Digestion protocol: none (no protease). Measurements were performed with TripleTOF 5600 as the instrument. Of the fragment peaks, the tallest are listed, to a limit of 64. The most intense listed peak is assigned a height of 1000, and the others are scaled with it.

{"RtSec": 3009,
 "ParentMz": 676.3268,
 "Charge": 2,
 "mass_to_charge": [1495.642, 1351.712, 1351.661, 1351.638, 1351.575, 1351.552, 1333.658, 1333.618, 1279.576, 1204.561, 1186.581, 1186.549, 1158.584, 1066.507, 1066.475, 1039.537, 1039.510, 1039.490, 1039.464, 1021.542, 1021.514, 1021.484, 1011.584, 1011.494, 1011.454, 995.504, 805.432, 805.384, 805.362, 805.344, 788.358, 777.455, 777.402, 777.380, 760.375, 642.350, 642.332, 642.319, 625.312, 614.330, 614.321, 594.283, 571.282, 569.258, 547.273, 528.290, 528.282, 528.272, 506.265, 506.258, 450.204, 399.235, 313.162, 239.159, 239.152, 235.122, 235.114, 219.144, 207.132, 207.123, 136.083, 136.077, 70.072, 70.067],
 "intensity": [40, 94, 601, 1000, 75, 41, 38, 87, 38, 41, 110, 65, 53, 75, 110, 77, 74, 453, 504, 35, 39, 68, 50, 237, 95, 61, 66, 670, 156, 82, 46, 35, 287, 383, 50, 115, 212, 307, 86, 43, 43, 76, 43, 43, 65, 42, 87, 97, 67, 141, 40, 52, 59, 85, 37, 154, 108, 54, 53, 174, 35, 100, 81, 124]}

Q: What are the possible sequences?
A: REIENYPHFF (0.99)

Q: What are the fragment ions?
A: 313.162 (y2 +FF), 450.204 (y3 +H), 547.273 (y4 +P), 1066.507 (y8), 399.235 (b3 +REI), 528.282 (b4 +E), 642.319 (b5 +N), 805.384 (b6 +Y), 1039.490 (b8 +PH), 1186.549 (b9 +F), 625.312 (b5-NH3), 788.358 (b6-NH3), 1021.484 (b8-H2O), 614.330 (a5), 777.380 (a6), 1011.494 (a8), 1158.584 (a9), 1351.638 (prec), 70.067 (immonium P), 136.077 (immonium Y)

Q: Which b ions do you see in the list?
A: b3, b4, b5, b6, b8 and b9.

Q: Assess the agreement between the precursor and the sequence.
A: Since the calculated m/z is 676.3251, the error works out to +2.5 ppm.

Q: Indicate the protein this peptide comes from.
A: CYFIP-related Rac1 interactor A (CYRIA, Q9H0Q0), residues 10 to 19.